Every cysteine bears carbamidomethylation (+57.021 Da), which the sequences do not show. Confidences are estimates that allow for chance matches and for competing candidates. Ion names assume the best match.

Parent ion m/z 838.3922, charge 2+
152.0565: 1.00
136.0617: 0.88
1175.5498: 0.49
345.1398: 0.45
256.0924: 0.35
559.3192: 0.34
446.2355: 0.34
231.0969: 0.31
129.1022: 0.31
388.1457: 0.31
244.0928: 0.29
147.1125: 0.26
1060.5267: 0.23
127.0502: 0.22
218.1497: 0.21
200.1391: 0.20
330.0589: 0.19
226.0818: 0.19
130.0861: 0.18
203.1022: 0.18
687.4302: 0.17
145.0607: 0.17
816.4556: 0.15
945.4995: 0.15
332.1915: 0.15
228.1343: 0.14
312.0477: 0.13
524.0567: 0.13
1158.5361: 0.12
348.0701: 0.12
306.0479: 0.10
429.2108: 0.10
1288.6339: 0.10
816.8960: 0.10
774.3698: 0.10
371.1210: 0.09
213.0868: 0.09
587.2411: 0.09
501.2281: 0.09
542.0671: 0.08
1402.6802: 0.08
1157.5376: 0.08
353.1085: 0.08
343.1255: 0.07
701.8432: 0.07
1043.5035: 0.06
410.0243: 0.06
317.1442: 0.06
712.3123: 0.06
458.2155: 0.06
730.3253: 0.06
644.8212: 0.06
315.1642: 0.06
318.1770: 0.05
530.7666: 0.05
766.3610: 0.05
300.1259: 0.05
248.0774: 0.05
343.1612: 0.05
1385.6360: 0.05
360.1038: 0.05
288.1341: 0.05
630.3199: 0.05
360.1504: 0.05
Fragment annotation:
147.11	y1 +K
218.15	y2 +A
332.19	y3 +N
446.24	y4 +N
559.32	y5 +L
816.46	y7 +EK
945.50	y8 +E
1060.53	y9 +D
530.77	y9^2+
1175.55	y10 +D
1288.63	y11 +L
644.82	y11^2+
1402.68	y12 +N
701.84	y12^2+
766.36	y13^2+ +E
145.06	b1 +(carb)-T
388.15	b3 +EN
501.23	b4 +L
129.10	y1-H2O
130.09	y1-NH3
200.14	y2-H2O
315.16	y3-NH3
429.21	y4-NH3
1043.50	y9-NH3
1157.54	y10-H2O
1158.54	y10-NH3
256.09	b2-H2O
371.12	b3-NH3
360.15	a3
226.08	EN-H2O internal
228.13	NL internal
244.09	EN internal
343.16	NLD internal
360.10	DDE internal
Candidate peptides:
- (carb)-TENLDDEEKLNNAK: 90%
Modifications: carbamylation on the N-terminus; Molecular formula: C67H110N20O30; Theoretical neutral mass: 1674.7697 Da; Mass error: +0.1 ppm; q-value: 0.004; Species: Mus musculus

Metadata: The sample comes from Mus musculus. Experimental condition: material: CD11b+ myeloid bone marrow cells; genotype: Ptpn11 D61G heterozygous; time: 2 h; medium: serum-free medium; extract: TiO2-enriched phosphopeptides. The protease here was trypsin. Instrument of acquisition: Q Exactive.